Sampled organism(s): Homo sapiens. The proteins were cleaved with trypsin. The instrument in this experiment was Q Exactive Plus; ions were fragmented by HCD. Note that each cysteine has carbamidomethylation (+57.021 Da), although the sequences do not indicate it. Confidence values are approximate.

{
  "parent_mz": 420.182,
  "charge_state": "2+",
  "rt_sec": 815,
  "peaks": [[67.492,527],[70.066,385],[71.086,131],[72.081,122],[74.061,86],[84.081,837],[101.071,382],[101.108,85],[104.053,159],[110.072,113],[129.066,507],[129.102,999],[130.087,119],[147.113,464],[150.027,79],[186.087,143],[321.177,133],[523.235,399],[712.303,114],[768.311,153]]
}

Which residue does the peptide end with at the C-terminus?
The residue is lysine (K).

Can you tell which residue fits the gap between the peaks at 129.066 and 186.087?
The peaks are 57.021 apart, matching glycine (G) with residue mass 57.021.

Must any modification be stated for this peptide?
None.

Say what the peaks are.
imm K-NH3 (84.08), a2 (101.07), imm K (101.11), imm M (104.05), b2 (129.07), y1-H2O (129.10), y1-NH3 (130.09), y1 (147.11), b3 (186.09), y3 (321.18), y5 (523.24)

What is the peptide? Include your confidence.
AGGMSDSSK
Assignment confidence: 99%
Competing matches: nothing close

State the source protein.
Golgi-specific brefeldin A-resistance guanine nucleotide exchange factor 1 (GBF1, Q92538), residues 218 to 226.

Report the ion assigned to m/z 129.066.
The signal at m/z 129.066 corresponds to b2, namely the first 2 residues (AG), charge 1+.